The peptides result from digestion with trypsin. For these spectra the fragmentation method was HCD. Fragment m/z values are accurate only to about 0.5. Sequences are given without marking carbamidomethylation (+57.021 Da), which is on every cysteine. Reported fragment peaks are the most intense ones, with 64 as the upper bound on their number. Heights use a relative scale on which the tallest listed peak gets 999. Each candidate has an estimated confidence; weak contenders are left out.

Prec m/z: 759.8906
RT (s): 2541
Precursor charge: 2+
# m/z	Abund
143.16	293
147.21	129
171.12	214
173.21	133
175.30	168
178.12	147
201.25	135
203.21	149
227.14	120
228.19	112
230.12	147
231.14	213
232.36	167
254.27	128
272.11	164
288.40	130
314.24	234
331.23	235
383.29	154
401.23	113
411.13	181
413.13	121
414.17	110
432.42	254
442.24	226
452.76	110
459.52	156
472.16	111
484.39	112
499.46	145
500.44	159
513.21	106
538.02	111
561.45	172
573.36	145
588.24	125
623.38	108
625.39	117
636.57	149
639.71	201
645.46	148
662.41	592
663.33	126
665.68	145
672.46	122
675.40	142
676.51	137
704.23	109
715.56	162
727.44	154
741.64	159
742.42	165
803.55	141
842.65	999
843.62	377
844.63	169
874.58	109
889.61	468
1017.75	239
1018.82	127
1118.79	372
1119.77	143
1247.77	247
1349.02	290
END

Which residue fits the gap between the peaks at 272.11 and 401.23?
Between the peaks lies a gap of 129.12, matching glutamate (E), for which the residue mass is 129.04.

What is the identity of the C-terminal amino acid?
The residue is arginine (R).

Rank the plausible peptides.
AVTETQQVTETVGR
Posterior probability: 0.99

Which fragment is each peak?
662.41 is y6+, 889.61 is y8+, 1118.79 is y10+, 143.16 is a2+, 1349.02 is y12+, 432.42 is y4+, 1247.77 is y11+, 1017.75 is y9+, 331.23 is y3+, 314.24 is y3-NH3+, 171.12 is b2+, 561.45 is y5+, 175.30 is y1+, 272.11 is b3+, 383.29 is b4-H2O+, 645.46 is y6-NH3+, 1119.77 is y10+ isotope, 254.27 is b3-H2O+, 1018.82 is y9+ isotope, 663.33 is y6+ isotope, 401.23 is b4+, 484.39 is b5-H2O+

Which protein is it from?
Uncharacterized protein DR_1314 (DR_1314, Q9RUR8), residues 233 to 246.

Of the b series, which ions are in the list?
b2, b3 and b4.